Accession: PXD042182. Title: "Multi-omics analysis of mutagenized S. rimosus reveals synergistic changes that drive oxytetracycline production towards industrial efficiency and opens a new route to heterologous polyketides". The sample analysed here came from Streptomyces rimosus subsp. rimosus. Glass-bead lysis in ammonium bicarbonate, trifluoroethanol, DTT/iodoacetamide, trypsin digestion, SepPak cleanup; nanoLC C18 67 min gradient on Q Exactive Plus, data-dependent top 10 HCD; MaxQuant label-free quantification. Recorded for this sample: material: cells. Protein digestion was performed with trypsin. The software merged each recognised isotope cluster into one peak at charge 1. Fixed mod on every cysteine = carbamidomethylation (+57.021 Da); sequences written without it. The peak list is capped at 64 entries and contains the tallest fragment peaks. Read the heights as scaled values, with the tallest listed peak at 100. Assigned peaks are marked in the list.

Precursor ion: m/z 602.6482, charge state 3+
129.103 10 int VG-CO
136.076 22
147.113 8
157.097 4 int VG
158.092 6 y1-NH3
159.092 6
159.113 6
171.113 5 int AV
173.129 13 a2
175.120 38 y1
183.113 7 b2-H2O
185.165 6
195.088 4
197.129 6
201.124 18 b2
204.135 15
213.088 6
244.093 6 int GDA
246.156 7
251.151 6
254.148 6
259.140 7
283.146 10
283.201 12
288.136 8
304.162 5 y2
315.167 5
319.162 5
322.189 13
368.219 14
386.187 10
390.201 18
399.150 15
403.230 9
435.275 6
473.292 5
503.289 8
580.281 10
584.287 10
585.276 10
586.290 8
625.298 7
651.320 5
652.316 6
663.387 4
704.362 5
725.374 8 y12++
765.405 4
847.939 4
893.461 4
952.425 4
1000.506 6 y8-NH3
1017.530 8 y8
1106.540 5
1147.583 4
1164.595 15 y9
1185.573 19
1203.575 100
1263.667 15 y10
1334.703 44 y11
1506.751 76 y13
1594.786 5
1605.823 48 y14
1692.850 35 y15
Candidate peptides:
  LSVGDAVFGQFQRPER (0.99)
Formula: C80H124N24O24 | Mass error: +0.4 ppm | Explained intensity: 44% | Species: Streptomyces rimosus | Neutral mass: 1804.923 Da | Stretches of unproven order: G9-P14